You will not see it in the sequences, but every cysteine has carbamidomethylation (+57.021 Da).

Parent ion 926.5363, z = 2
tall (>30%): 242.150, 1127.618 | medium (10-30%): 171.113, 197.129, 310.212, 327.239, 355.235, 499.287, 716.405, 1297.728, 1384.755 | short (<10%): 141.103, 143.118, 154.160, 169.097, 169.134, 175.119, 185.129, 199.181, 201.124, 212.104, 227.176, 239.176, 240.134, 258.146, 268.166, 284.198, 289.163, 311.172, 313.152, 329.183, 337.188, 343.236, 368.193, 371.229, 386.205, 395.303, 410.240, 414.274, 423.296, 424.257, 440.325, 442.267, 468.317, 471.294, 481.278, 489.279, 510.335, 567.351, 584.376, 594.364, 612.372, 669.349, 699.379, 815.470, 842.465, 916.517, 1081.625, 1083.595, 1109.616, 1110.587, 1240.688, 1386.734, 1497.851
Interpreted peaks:
143.118  a2
171.113  b2
175.119  y1
185.129  internal-AL
199.181  internal-LL-CO
201.124  internal-LS
212.104  internal-PN
227.176  internal-LL
240.134  internal-LSG-H2O
242.150  b3
258.146  internal-LSG
268.166  internal-GLP
289.163  y2
313.152  internal-PNT
327.239  a4
329.183  internal-GGIT
355.235  b4
371.229  internal-LLSG
440.325  a5
468.317  b5
489.279  y4
584.376  a7
594.364  b7-H2O
612.372  b7
699.379  y7-NH3
716.405  y7
815.470  y8
916.517  y9
1109.616  y11-H2O
1110.587  y11-NH3
1127.618  y11
1297.728  y13
1384.755  y14
1497.851  y15
Suggested sequence: IGALLSGLPNTVGGITVNR
Chance of being right: 99%
Mods: none
Calculated mass: 1851.0578 Da
Precursor mass error: +0.1 ppm
Cleavages seen: 13 of 18
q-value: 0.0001
Order taken from the database: I1-G2, P9-N10, G13-I15, T16-V17

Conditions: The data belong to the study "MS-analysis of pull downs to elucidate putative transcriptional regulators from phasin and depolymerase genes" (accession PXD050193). The sample material stems from Cupriavidus necator H16. The sample: strain: Re2058/pCB113 (derived from H16); material: promoter pull-down eluate from crude protein extract; medium: mineral salts medium with canola oil and urea; treatment: promoter DNA pull-down. Cleavage enzyme: trypsin. Instrument | Q Exactive HF. Processing: isotope clusters collapsed and converted to charge 1; other peaks left as measured.